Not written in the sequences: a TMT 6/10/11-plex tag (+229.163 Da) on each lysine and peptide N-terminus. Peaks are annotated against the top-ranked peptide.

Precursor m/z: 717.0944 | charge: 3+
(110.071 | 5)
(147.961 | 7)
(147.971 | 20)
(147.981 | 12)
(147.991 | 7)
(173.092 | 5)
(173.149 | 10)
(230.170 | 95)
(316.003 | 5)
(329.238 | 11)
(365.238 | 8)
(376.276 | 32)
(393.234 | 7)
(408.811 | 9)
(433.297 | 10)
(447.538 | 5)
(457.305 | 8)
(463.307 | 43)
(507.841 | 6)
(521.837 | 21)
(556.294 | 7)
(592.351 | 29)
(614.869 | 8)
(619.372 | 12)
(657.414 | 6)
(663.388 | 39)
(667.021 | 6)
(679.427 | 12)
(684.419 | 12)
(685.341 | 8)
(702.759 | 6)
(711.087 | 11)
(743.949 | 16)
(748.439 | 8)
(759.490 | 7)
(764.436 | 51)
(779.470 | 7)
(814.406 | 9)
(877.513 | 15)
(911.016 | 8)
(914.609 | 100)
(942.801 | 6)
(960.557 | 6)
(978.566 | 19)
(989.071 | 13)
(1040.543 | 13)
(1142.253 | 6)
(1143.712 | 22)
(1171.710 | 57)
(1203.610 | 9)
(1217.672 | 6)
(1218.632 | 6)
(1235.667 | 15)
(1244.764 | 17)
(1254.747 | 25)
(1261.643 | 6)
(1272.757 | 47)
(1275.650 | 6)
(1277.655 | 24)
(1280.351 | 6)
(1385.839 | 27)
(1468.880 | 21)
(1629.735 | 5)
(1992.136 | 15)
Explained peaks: internal TA (173.092), intact tag (230.170), b1 (329.238), y1 (376.276), y2 (463.307), b5 2+ (521.837), y3 (592.351), y4 (663.388), b8-H2O 2+ (684.419), p-H2O 3+ (711.087), b9 2+ (743.949), y5 (764.436), b10 2+ (779.470), y6 (877.513), y12 2+ (911.016), b4 (914.609), y7-H2O (960.557), y7 (978.566), a6 (1143.712), b6 (1171.710), y9-NH3 (1218.632), y9 (1235.667), a7 (1244.764), b7-H2O (1254.747), b7 (1272.757), b8 (1385.839), b9-H2O (1468.880)
Suggested sequence: VKLDQETLTAESK
Match probability: 99%
Modified residues: only the fixed ones
Elemental formula: C86[13C]12H168N19[15N]3O30
Calculated mass: 2148.2610 Da
Precursor mass error: +0.2 ppm
Share of listed intensity explained: 70%
Backbone bonds with an ion: 10 of 12
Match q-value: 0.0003
From protein: Ras-related protein Rab (RAB32, A0A8C0QDL6)
Order not fixed by the main ion series: K2-D4

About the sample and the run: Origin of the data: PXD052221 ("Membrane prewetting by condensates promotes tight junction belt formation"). The sample was taken from Canis lupus familiaris. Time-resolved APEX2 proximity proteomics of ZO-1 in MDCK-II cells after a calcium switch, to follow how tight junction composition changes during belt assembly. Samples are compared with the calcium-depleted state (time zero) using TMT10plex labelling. The sample: strain: MDCK-II. Peptides were generated by digestion with trypsin. MS instrument: Orbitrap Fusion Lumos.